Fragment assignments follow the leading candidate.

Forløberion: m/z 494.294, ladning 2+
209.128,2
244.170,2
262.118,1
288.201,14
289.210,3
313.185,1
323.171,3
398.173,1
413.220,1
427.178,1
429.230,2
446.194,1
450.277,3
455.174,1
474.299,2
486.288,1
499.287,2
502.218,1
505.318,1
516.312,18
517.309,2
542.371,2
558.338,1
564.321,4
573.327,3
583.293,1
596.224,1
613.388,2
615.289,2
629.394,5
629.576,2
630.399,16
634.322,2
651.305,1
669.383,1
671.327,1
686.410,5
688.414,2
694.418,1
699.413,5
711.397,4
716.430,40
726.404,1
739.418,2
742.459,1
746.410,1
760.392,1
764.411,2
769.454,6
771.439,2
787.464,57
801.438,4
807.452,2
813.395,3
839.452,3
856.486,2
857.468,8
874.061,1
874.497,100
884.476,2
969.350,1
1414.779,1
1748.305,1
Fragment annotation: {"y2 +LR": 288.20, "y4 +LD": 516.31, "y5 +I": 629.39, "y6 +S": 716.43, "y7 +A": 787.46, "y8 +S": 874.50, "y4-NH3": 499.29, "y7-H2O": 769.45, "y8-H2O": 856.49, "y8-NH3": 857.47, "SILD internal": 429.23}
Suggested sequence: ISASILDLR - 99%
Monoisotopic mass: 986.5760 Da
Matched intensity: 69%
Backbone bonds with an ion: 6 of 8
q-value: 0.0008
Protein: Calcium-activated chloride channel regulator 4 (CLCA4, Q14CN2)
Protein positions: 793-801
Neutral mass: 986.573 Da
Order not fixed by the main ion series: L6-D7, L8-R9

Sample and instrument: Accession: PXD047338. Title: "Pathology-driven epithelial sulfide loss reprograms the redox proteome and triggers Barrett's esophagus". The sample was sourced from Homo sapiens. Sample conditions: material: esophageal biopsy. The proteins underwent trypsin digestion. Source instrument: timsTOF Pro 2.